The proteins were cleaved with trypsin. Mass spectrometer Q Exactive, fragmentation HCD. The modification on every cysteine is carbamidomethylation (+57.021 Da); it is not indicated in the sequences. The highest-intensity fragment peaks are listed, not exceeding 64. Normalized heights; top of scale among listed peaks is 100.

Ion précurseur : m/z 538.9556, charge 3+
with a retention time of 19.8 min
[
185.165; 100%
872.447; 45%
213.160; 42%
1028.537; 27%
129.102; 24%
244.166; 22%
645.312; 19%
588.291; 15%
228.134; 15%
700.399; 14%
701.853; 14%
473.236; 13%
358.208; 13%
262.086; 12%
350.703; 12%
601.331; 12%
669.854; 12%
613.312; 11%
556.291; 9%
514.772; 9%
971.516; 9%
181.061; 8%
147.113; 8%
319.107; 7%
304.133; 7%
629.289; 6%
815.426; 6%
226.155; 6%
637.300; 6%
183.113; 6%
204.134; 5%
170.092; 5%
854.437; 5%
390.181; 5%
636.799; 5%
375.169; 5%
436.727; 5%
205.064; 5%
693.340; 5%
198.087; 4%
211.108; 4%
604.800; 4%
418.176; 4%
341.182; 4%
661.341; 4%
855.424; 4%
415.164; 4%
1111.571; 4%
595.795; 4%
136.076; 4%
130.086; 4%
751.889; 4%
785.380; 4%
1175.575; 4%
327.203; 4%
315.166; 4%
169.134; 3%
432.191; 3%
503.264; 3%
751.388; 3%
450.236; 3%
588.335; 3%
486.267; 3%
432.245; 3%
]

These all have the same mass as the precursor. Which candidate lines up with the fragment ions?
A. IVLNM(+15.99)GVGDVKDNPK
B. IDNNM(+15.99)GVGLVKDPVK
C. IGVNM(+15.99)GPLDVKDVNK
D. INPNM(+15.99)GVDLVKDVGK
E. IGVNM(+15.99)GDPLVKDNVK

A.

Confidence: 0.99
Labelled peaks: {"a2": 185.17, "y8": 872.45, "b2": 213.16, "y10": 1028.54, "y1-H2O": 129.10, "y2": 244.17, "y12(2+)": 645.31, "y11(2+)": 588.29, "internal-LN": 228.13, "y6": 700.40, "y13(2+)": 701.85, "y4": 473.24, "y3": 358.21, "internal-NM(+15.99)": 262.09, "y6(2+)": 350.70, "y5": 601.33, "y13-CH4SO(2+)": 669.85, "y12-CH4SO(2+)": 613.31, "y11-CH4SO(2+)": 556.29, "y10(2+)": 514.77, "y9": 971.52, "y1": 147.11, "internal-NM(+15.99)G": 319.11, "internal-M(+15.99)GV": 304.13, "y7": 815.43, "y2-H2O": 226.16, "y12-NH3(2+) M+1": 637.30, "y8-H2O": 854.44, "y12-NH3(2+)": 636.80, "internal-LNM(+15.99)": 375.17, "y8(2+)": 436.73, "internal-M(+15.99)G": 205.06, "y13-NH3(2+)": 693.34, "internal-NM(+15.99)GV": 418.18, "y3-NH3": 341.18, "y8-NH3": 855.42, "y11-CH4SO": 1111.57, "y1-NH3": 130.09, "y14(2+) M+1": 751.89, "y11": 1175.58, "internal-VLN": 327.20, "internal-LNM(+15.99)G": 432.19, "y14(2+)": 751.39, "y9(2+)": 486.27}